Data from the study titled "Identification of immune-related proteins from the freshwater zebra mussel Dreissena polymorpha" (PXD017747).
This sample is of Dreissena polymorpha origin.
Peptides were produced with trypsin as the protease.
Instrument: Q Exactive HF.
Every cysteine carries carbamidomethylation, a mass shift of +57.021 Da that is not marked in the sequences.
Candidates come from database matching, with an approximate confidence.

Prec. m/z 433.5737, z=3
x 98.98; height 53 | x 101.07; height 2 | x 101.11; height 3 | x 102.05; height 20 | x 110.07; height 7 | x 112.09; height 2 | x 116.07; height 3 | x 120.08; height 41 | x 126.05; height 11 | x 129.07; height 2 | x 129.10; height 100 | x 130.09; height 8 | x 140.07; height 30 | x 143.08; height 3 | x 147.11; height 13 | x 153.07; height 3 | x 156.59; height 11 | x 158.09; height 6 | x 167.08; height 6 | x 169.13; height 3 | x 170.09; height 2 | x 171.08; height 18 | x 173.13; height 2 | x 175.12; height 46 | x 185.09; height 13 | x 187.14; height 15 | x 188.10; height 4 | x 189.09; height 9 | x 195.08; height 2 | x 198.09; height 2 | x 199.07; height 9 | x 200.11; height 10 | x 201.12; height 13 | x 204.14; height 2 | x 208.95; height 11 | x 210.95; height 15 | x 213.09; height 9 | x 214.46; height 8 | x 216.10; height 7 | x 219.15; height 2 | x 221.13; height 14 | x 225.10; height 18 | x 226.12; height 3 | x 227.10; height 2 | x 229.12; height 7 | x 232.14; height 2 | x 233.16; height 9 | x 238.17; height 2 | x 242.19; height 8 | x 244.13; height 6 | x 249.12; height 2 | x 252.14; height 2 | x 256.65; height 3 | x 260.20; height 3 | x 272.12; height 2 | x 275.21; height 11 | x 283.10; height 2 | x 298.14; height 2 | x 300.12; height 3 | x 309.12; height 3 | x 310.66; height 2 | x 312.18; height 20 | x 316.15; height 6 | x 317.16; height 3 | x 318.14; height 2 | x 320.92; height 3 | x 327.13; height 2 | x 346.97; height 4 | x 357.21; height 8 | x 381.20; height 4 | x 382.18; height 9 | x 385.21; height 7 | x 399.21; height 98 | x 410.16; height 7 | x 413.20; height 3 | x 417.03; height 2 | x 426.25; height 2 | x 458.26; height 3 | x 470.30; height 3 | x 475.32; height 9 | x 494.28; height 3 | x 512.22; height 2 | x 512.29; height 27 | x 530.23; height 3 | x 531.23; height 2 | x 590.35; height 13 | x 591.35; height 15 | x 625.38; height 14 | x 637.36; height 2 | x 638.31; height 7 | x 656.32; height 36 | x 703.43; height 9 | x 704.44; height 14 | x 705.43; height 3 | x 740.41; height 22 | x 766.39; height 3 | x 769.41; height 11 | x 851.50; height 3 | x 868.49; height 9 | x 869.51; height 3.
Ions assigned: y1 = 175.12 | y2 = 312.18 | y2²⁺ = 156.59 | y3 = 399.21 | y3²⁺ = 200.11 | y4 = 512.29 | y4²⁺ = 256.65 | y5 = 625.38 | y6 = 740.41 | y7 = 868.49 | b9²⁺ = 494.28 | y1-NH3 = 158.09 | y3-H2O = 381.20 | y3-NH3 = 382.18 | b2-H2O = 199.07 | b3-H2O = 300.12 | b4-H2O = 413.20 | b6-H2O = 656.32 | b7-H2O = 769.41 | b7-H2O²⁺ = 385.21 | a1 = 102.05 | a2 = 189.09 | internal-LKD = 357.21 | internal-LKDL = 470.30 | immonium K = 101.11 | immonium H = 110.07 | immonium R-NH3 = 112.09
Hits: {"ESTLKDLLSHR": "99%"}
Elemental formula: C55H95N17O19 | Monoisotopic mass: 1297.6990 Da | Precursor error: +0.2 ppm | Bonds covered: 7 of 10 | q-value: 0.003 | Observed mass: 1297.699 Da